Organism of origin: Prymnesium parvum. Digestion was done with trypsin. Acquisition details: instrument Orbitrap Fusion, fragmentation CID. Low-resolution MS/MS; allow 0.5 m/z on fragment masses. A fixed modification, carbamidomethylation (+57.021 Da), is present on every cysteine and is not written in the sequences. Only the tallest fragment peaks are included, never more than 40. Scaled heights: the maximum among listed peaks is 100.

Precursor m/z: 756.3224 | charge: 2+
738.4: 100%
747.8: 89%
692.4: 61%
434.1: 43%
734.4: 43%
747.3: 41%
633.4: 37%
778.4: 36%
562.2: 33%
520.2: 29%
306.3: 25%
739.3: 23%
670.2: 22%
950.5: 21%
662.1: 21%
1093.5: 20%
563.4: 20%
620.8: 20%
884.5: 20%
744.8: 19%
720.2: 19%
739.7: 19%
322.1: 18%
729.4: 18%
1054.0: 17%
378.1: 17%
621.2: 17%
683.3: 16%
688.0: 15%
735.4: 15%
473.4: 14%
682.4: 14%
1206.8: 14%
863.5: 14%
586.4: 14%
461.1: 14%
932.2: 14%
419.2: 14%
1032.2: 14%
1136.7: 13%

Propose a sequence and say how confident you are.
TAVM(+15.99)DDETAQQMR, confident, 99%

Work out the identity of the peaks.
y3 434.1 | y6 734.4 | precursor-H2O(2+) 747.3 | y5 633.4 | b7 778.4 | y4 562.2 | y2 306.3 | b9 950.5 | y9 1093.5 | y10(2+) 620.8 | y6+i 735.4 | y7 863.5 | b4 419.2

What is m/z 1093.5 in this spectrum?
At m/z 1093.5: y9, corresponding to the last 9 residues (DDETAQQMR), charge 1+.

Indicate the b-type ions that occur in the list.
b4, b7 and b9.

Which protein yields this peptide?
Fimbrin (AB1Y20_003342, A0AB34JAL3), residues 462 to 474.

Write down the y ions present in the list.
y2, y3, y4, y5, y6, y7, y9 and y10.